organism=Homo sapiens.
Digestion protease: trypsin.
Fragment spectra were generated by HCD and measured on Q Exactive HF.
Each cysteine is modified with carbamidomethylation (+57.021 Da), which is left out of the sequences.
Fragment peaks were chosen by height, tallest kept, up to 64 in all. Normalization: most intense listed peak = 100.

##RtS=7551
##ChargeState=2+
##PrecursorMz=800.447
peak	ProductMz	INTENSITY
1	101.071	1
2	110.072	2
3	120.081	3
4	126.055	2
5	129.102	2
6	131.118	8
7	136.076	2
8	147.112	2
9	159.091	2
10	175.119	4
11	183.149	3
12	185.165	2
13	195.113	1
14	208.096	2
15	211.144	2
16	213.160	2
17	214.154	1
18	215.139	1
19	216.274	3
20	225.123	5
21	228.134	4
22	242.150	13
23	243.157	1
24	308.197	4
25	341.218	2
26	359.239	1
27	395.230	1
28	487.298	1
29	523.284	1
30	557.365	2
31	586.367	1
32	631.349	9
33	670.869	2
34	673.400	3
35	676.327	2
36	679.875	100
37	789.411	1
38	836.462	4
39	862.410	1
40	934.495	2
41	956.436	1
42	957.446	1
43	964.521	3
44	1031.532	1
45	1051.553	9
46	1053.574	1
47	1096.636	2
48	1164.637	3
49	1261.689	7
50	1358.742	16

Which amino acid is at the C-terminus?
Arginine [R].

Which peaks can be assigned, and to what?
* 679.88 = y12^2
* 1358.74 = y12
* 242.15 = b2
* 631.35 = y11^2
* 1051.55 = y9
* 1261.69 = y11
* 225.12 = b2-NH3
* 836.46 = y7
* 175.12 = y1
* 228.13 = internal VQ
* 308.20 = internal PPL
* 1164.64 = y10
* 673.40 = y6
* 183.15 = internal PL-CO
* 964.52 = y8
* 136.08 = immonium Y
* 670.87 = y12-H2O^2
* 211.14 = internal PL
* 676.33 = internal PLSQYS
* 395.23 = internal PPLS
* 359.24 = y3
* 101.07 = immonium Q
* 195.11 = internal PP
* 214.15 = a2
* 523.28 = internal PPLSQ
* 586.37 = y5
* 487.30 = y4

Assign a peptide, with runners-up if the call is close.
LQPPLSQYSVQALR (0.99)

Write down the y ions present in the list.
y1, y3, y4, y5, y6, y7, y8, y9, y10, y11 and y12.

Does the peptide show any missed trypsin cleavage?
Missed cleavages: none.

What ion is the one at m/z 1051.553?
Ion y9 is the peak at m/z 1051.553: the last 9 residues (SQYSVQALR), charge 1+.

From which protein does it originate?
Tenascin-R (TNR, Q92752), residues 552 to 565.